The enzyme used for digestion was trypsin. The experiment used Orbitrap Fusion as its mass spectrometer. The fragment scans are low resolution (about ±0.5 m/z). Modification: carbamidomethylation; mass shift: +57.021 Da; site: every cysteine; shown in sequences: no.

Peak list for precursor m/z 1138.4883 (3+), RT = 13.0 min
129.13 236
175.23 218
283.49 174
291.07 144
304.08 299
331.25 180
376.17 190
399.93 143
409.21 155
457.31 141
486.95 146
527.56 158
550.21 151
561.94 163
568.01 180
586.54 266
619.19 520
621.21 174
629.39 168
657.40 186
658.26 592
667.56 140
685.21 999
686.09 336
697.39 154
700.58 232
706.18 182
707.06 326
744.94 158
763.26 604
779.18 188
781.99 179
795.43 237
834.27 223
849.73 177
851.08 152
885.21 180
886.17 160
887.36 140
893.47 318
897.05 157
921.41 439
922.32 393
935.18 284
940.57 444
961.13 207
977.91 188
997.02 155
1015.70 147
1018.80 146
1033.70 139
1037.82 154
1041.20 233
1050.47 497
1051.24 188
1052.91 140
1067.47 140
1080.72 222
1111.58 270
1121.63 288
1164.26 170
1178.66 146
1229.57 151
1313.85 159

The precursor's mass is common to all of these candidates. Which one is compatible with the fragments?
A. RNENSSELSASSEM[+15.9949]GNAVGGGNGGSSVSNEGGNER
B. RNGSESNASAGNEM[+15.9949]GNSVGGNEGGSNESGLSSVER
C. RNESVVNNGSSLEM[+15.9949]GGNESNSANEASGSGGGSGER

RNESVVNNGSSLEM[+15.9949]GGNESNSANEASGSGGGSGER, listed as C. Matched b and y ions per candidate: 10 for A, 6 for B and 18 for C.

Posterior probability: 98%
Peak assignments: a(1) (129.13), y(1) (175.23), y(2) (304.08), b(8)^2 (457.31), y(7) (619.19), b(12)^2 (629.39), b(6) (685.21), b(6) iso1 (686.09), y(8) (706.18), y(9) (763.26), y(11) (921.41), y(21)^2 (940.57), y(12) (1050.47), y(13) (1164.26), a(12) (1229.57)